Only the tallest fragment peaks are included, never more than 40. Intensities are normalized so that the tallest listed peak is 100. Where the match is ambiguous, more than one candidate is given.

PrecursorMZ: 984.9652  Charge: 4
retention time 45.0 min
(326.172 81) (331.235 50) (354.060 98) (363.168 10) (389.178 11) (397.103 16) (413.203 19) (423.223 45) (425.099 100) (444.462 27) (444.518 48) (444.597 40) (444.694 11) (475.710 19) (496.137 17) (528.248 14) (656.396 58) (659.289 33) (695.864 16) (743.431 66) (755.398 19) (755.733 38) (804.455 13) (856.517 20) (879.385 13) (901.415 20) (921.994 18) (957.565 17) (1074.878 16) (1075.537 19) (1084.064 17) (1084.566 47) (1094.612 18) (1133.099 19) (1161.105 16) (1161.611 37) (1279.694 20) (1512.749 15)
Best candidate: C[Trioxidation]SDAAGYPHATHDLEGPPLDAYSIQGQHTISPLDLAK
How sure: 40%
Matched peaks: int PLD = 326.172 | y3 = 331.235 | b3 = 354.060 | int AAGY = 363.168 | a4 = 397.103 | int SPLD = 413.203 | int PPLD = 423.223 | b4 = 425.099 | b5 = 496.137 | y6 = 656.396 | int PHATHD = 659.289 | y13-NH3++ = 695.864 | y7 = 743.431 | y21+++ = 755.398 | y21+++ isotope = 755.733 | y15++ = 804.455 | y8 = 856.517 | y9 = 957.565 | y20++ = 1084.064 | y10 = 1094.612 | y22++ = 1161.105 | y22++ isotope = 1161.611 | y12 = 1279.694

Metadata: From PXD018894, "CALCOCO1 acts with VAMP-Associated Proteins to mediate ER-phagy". The analysed material came from Homo sapiens. The sample: strain: Flp-In T-REx HEK293; material: cell lysate; genotype: stable expression of EGFP-CALCOCO1; treatment: bait: EGFP-CALCOCO1; extract: GFP immunoprecipitate. The protein sample was treated with trypsin for digestion. Instrument used: Q Exactive. Fragmentation used: HCD.